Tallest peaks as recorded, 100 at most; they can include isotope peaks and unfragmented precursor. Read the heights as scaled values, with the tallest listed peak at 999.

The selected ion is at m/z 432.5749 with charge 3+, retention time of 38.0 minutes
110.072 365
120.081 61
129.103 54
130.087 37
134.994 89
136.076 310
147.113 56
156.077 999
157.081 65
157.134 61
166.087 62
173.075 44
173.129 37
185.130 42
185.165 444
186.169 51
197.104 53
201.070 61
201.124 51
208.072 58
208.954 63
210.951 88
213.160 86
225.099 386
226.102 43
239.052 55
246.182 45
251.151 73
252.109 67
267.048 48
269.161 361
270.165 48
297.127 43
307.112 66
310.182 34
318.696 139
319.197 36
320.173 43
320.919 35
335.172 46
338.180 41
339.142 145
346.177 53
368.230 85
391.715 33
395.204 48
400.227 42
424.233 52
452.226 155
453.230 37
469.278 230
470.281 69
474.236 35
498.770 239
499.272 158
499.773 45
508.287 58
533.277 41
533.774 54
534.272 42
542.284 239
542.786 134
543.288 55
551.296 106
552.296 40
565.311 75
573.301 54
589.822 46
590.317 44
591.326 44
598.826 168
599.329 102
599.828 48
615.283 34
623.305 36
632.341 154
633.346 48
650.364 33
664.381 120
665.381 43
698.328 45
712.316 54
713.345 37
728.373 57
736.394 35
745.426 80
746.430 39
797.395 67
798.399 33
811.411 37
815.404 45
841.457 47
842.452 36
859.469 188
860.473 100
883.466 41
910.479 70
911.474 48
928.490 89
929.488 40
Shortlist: {"VLSHNLYTVLH": "99%"}
Mods: none
Intensity explained: 72%
Source protein: Differentially expressed in FDCP 6 homolog (DEF6, Q9H4E7)
Protein positions: 33-43
Observed mass: 1294.703 Da
Marked peaks: 110.072 H immonium, 136.076 Y immonium, 156.077 y1, 157.081 y1 iso1, 173.129 LS-CO internal, 185.165 a2, 186.169 a2 iso1, 197.104 SH-CO internal, 201.124 LS internal, 213.160 b2, 225.099 SH internal, 226.102 SH internal iso1, 251.151 y2-H2O, 252.109 HN internal, 269.161 y2, 270.165 y2 iso1, 339.142 SHN internal, 368.230 y3, 452.226 LSHN internal, 453.230 LSHN internal iso1, 469.278 y4, 470.281 y4 iso1, 498.770 y8++, 499.272 y8++ iso1, 499.773 y8++ iso2, 533.774 y9-NH3++, 534.272 y9-NH3++ iso1, 542.284 y9++, 542.786 y9++ iso1, 543.288 y9++ iso2, 551.296 b5, 552.296 b5 iso1, 589.822 y10-H2O++, 598.826 y10++, 599.329 y10++ iso1, 599.828 y10++ iso2, 632.341 y5, 633.346 y5 iso1, 664.381 b6, 665.381 b6 iso1, 745.426 y6, 746.430 y6 iso1, 841.457 y7-H2O, 859.469 y7, 860.473 y7 iso1, 910.479 b8-H2O, 911.474 b8-H2O iso1, 928.490 b8, 929.488 b8 iso1

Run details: Sample organism: Homo sapiens. The peptide ions were fragmented by HCD.